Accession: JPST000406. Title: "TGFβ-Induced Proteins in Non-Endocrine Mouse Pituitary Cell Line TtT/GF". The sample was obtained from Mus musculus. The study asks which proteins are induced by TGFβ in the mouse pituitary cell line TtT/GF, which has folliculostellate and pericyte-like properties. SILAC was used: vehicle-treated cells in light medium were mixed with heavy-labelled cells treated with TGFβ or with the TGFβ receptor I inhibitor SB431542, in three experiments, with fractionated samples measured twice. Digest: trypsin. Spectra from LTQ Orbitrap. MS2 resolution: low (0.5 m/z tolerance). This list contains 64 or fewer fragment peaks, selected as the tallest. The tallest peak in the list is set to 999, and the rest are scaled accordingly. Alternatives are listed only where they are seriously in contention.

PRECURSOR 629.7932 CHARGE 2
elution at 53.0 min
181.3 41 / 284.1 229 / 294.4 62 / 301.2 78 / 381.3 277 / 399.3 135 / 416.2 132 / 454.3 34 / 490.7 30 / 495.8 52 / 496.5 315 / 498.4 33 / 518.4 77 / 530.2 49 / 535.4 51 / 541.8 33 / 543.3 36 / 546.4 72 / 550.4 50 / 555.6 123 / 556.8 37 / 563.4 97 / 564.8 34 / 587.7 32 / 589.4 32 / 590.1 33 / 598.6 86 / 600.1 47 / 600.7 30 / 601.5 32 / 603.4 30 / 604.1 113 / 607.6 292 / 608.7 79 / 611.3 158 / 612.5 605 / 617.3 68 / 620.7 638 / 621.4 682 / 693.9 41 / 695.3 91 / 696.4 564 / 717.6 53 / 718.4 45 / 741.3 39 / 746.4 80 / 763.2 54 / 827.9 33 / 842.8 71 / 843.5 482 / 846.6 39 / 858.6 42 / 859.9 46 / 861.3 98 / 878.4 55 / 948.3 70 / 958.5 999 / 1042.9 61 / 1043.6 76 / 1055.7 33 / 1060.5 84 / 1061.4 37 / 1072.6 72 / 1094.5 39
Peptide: WNDFAEDSLR(+6.02)
Match probability: 0.99
PTMs: a heavy SILAC label on R10; Formula: C49[13C]6H77N15O19; Explained intensity: 57%; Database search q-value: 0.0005; Precursor neutral mass: 1257.572 Da; Order not fixed by the main ion series: A5-E6
Labelled peaks:
181.3	y(1)
284.1	b(2)-17
294.4	y(2)
301.2	b(2)
381.3	y(3)
399.3	b(3)-17
416.2	b(3)
496.5	y(4)
535.4	a(4)
546.4	b(4)-17
563.4	b(4)
617.3	b(5)-17
620.7	p-18^2
696.4	y(6)
746.4	b(6)-17
763.2	b(6)
843.5	y(7)
861.3	b(7)-17
878.4	b(7)
958.5	y(8)
1060.5	b(9)-18
1061.4	b(9)-18 M+1
1072.6	y(9)